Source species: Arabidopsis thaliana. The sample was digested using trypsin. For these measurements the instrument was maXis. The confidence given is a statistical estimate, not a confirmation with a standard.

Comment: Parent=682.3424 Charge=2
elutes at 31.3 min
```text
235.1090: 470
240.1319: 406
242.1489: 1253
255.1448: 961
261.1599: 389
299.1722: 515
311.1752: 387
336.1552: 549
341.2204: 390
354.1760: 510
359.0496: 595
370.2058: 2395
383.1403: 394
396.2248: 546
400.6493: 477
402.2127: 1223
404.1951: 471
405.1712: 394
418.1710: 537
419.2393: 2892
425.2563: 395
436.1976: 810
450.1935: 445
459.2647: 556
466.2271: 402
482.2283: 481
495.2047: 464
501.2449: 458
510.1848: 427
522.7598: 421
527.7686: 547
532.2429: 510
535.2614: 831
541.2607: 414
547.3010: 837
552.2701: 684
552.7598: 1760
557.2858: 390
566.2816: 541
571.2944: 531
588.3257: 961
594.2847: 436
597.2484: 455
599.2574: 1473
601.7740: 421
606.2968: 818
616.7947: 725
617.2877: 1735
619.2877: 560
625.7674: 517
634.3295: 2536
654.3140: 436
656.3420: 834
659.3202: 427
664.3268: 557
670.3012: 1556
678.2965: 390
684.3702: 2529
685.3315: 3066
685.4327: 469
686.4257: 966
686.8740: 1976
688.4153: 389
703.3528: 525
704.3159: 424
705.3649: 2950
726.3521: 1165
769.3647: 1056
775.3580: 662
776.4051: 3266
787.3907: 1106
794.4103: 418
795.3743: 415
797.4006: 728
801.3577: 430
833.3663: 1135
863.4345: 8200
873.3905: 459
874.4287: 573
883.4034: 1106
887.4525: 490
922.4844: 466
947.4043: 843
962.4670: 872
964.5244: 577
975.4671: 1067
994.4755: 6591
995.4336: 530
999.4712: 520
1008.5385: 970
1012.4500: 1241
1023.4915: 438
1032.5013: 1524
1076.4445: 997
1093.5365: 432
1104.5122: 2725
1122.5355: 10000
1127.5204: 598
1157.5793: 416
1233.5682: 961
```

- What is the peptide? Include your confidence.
  1. LQQMSAASQPFR - very strong

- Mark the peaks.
  - b2, 242.1489
- b3, 370.2058
- y3-NH3, 402.2127
- y3, 419.2393
- b4, 501.2449
- y4, 547.3010
- y10-H2O++, 552.7598
- y11-H2O++, 616.7947
- y11-NH3++, 617.2877
- y5, 634.3295
- b6, 659.3202
- y6, 705.3649
- y7, 776.4051
- y8, 863.4345
- y9, 994.4755
- y10-H2O, 1104.5122
- y10, 1122.5355
- y11-NH3, 1233.5682

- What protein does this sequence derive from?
  NOT2/NOT3/NOT5 C-terminal domain-containing protein (AN1_LOCUS836, A0A654EIE3), residues 435 to 446 (shared; other genes: 3).

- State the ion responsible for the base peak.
  That peak, m/z 1122.5355, is y10: the last 10 residues (QMSAASQPFR), charge 1+.

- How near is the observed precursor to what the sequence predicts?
  From the calculated m/z, 682.3430, an error of -0.9 ppm follows.

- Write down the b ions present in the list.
  b2, b3, b4 and b6.